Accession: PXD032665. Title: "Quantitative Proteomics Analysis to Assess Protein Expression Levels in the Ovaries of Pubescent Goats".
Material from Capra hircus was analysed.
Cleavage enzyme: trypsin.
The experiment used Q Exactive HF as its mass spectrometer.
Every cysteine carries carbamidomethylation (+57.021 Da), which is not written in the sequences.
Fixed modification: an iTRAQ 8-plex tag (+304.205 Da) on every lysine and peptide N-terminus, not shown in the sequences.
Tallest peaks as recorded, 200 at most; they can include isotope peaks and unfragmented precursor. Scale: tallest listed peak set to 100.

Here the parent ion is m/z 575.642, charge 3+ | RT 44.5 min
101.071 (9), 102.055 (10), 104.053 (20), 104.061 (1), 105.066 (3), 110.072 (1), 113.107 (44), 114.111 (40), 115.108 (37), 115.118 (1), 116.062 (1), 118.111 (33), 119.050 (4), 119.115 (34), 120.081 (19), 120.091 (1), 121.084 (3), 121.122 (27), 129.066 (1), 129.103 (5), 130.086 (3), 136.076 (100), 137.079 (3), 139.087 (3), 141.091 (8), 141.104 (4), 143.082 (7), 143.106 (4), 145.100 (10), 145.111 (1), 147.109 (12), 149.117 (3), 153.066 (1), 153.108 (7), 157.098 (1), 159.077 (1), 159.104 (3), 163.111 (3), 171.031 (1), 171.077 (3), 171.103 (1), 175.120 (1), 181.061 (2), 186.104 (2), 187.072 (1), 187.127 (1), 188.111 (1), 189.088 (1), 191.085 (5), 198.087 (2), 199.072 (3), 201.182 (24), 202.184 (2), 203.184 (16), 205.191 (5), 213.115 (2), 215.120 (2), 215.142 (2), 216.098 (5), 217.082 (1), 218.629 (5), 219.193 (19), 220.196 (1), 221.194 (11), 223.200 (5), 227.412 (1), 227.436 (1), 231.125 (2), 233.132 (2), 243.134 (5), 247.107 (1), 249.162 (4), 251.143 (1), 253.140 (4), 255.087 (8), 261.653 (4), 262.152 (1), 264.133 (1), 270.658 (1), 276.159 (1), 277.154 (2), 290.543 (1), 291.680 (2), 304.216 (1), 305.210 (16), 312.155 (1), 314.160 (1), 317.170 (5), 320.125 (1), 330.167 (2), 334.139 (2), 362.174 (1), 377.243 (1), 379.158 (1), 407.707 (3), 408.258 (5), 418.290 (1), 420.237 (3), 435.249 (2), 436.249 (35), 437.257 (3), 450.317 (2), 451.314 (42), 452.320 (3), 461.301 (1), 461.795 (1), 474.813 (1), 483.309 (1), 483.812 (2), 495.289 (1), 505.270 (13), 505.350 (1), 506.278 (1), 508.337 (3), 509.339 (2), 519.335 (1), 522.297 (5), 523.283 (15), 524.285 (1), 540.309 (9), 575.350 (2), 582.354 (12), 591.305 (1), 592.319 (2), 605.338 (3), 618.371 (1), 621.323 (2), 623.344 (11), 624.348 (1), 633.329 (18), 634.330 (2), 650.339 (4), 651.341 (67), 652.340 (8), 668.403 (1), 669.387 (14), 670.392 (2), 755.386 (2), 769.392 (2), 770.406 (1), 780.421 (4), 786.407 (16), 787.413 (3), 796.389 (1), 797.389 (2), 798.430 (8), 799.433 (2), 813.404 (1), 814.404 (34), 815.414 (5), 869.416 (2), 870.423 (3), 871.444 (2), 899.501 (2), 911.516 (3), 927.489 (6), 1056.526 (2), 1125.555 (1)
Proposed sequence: MSQYLESMK
Probability correct: 99%
Other contenders: none
Mods: only the fixed ones
Formula: C61[13C]14H125N17[15N]2O22S2
Monoisotopic mass: 1723.9098 Da
Cleavages seen: 8 of 8
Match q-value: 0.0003
Residues the ladder does not order: none
Ions assigned:
mz,ion
101.071,immonium Q
102.055,immonium E
104.053,immonium M
113.107,reporter ion
114.111,reporter ion
115.108,reporter ion
115.118,reporter ion
118.111,reporter ion
119.115,reporter ion
121.122,reporter ion
136.076,immonium Y
137.079,immonium Y isotope
189.088,internal-ES-CO
198.087,internal-SQ-H2O
199.072,internal-ES-H2O
216.098,internal-SQ
217.082,internal-ES
243.134,internal-LE
277.154,internal-YL
291.680,y2++
305.210,tag ion
379.158,internal-SQY
408.258,a1
436.249,b1
437.257,b1 isotope
451.314,y1
452.320,y1 isotope
495.289,a2
505.270,b2-H2O
506.278,b2-H2O isotope
523.283,b2
524.285,b2 isotope
582.354,y2
623.344,a3
624.348,a3 isotope
633.329,b3-H2O
634.330,b3-H2O isotope
651.341,b3
652.340,b3 isotope
669.387,y3
670.392,y3 isotope
780.421,y4-H2O
786.407,a4
787.413,a4 isotope
796.389,b4-H2O
797.389,b4-NH3
798.430,y4
799.433,y4 isotope
814.404,b4
815.414,b4 isotope
911.516,y5
927.489,b5
1056.526,b6
1125.555,b7-H2O